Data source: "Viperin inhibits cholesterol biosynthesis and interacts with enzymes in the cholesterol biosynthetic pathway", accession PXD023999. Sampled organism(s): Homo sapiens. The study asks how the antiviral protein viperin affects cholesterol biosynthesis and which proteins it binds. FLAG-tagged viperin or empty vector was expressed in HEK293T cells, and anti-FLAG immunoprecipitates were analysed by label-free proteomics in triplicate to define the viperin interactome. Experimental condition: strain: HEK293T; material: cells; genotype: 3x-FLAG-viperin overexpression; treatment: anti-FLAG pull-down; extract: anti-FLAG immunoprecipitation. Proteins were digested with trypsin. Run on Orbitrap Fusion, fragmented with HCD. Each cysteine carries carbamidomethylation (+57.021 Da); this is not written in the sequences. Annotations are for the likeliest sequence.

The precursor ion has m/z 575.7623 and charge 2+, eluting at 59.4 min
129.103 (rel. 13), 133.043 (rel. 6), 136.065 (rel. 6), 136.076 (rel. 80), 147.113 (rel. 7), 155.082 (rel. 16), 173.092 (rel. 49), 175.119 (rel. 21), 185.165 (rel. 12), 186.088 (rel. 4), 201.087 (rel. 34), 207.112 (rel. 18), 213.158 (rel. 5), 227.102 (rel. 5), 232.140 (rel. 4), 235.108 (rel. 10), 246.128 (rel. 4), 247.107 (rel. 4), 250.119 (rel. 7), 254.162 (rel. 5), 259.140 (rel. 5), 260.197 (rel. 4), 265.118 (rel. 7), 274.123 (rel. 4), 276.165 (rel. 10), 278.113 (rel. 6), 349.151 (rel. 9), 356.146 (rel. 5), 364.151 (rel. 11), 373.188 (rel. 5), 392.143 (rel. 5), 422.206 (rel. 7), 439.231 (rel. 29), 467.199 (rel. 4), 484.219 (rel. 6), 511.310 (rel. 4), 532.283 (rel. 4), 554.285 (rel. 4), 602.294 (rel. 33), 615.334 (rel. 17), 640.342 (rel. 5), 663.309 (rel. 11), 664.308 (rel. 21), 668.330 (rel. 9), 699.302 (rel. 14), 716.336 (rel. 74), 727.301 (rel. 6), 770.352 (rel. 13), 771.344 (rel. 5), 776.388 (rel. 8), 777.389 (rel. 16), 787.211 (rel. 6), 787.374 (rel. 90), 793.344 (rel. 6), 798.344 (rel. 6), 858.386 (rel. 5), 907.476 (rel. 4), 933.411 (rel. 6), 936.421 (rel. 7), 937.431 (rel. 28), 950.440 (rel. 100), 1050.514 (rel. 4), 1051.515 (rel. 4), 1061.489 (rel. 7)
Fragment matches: 175.119 [y1], 276.165 [y2], 439.231 [y3], 602.294 [y4], 716.336 [y5], 787.374 [y6], 950.440 [y7], 201.087 [b2], 364.151 [b3], 259.140 [y2-17], 422.206 [y3-17], 770.352 [y6-17], 933.411 [y7-17], 173.092 [a2], 186.088 [AN internal], 207.112 [YA-28 internal], 235.108 [YA internal], 247.107 [YT-18 internal], 250.119 [NY-28 internal], 265.118 [YT internal], 278.113 [NY internal], 349.151 [YAN internal], 136.076 [Y immonium]
Best hit: AEYANYYTR (99%)
Modified residues: none
Theoretical neutral mass: 1149.5091 Da
Mass error: +0.8 ppm
Share of listed intensity explained: 67%
Cleavages seen: 7 of 8
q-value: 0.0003
From protein: Splicing factor 3B subunit 1 (SF3B1, O75533)
Taxon: Homo sapiens
Neutral mass: 1149.510 Da
Specificity: one end was not made by the enzyme